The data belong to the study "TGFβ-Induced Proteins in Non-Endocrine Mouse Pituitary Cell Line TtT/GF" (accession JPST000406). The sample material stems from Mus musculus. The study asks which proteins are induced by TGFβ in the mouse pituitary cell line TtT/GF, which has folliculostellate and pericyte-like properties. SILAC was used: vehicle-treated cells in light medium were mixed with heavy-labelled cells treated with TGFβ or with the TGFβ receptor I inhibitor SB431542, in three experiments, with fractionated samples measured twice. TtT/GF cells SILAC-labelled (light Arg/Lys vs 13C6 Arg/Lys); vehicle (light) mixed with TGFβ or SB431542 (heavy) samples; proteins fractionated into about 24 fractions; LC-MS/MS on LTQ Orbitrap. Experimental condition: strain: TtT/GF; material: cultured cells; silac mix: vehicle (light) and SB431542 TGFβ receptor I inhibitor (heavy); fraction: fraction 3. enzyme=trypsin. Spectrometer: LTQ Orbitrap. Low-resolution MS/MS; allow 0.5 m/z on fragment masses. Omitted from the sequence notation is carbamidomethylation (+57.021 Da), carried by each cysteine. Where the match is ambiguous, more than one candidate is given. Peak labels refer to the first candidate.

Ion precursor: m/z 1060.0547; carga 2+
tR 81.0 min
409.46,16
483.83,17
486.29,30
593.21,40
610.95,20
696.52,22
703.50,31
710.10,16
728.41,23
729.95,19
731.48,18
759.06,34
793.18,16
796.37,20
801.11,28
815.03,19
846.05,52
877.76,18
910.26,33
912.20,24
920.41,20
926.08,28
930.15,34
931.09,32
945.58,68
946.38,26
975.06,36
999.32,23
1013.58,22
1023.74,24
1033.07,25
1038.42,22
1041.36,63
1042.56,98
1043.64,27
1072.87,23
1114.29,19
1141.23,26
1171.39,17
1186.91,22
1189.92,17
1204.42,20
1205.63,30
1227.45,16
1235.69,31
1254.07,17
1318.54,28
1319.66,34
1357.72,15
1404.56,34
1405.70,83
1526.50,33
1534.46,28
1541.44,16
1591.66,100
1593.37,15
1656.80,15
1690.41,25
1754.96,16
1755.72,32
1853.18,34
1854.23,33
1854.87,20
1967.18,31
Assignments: y5 593.21 | y8 930.15 | y10 1205.63 | y12 1405.70 | y12++ 703.50 | y13 1534.46 | y14 1591.66 | y14++ 796.37 | y15++ 846.05 | y16++ 910.26 | b8 801.11 | b14 1526.50 | b16++ 877.76 | b11-H2O 1171.39 | y11 or b12 1318.54
Best candidate: VEAEVGESLFQEAHEVVLK[Label:13C(6)] (0.99)
Elemental formula: C88[13C]6H149N23O32 | Calculated mass: 2118.0940 Da | Explained intensity: 31% | Bond coverage: 10 of 18 | Protein: Glutathione S-transferase theta-3 (Gstt3, Q99L20) | Position in protein: 198-216 | Taxon: Mus musculus | Order not shown by the fragments: V1-A3, F10-Q11, E12-H14, E15-V16, V17-K19